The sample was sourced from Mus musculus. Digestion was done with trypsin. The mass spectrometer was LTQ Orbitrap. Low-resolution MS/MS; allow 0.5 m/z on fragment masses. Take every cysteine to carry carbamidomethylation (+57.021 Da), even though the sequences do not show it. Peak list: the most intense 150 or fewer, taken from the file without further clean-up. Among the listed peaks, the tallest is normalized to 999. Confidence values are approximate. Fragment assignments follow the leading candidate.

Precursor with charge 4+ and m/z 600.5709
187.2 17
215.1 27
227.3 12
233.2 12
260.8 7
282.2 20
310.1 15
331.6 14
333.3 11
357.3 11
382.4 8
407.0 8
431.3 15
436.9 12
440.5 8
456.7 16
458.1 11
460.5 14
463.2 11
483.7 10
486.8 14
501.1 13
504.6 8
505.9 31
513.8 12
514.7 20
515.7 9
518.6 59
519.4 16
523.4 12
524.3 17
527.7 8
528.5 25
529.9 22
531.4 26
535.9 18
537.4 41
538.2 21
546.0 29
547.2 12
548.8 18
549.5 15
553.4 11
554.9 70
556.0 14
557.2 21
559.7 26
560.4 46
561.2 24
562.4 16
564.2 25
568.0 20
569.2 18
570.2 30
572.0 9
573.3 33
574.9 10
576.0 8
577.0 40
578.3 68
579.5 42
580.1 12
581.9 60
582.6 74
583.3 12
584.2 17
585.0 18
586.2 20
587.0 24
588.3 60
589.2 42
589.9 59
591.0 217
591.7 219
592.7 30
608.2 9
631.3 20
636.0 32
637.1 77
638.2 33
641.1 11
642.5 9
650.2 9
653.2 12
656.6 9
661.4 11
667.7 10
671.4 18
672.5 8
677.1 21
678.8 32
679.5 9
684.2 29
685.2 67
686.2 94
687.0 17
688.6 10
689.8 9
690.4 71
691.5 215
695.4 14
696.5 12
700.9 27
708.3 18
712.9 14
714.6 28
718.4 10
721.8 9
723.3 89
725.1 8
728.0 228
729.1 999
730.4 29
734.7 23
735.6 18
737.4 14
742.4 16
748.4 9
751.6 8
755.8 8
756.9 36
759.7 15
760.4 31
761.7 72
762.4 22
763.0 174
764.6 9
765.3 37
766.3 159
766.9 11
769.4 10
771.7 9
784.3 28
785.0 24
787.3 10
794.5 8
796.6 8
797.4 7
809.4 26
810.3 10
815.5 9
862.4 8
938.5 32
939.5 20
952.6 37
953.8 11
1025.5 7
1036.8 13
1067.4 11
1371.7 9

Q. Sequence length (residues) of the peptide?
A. A total of 22 residues.

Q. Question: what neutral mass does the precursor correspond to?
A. First m/z − 1.00728, then × 4: 2398.254 Da.

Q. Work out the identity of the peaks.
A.
282.2 y2 +TR(+6)
686.2 y13^2+
729.1 y20^3+
763.0 y21^3+ +T
215.1 b2 +LT
591.7 b11^2+
938.5 b18^2+
728.0 y14-H2O^2+
723.3 y20-H2O^3+
588.3 b5-H2O
691.5 y19^3+ or a6

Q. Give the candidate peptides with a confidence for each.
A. LTLYDIAHTPGVAADLSHIETR(+6), probability 99%

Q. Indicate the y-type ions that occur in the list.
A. y2, y13, y20 and y21.

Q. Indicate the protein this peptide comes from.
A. Malate dehydrogenase, mitochondrial (Mdh2, P08249), residues 53 to 74.

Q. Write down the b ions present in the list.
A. b2, b11 and b18.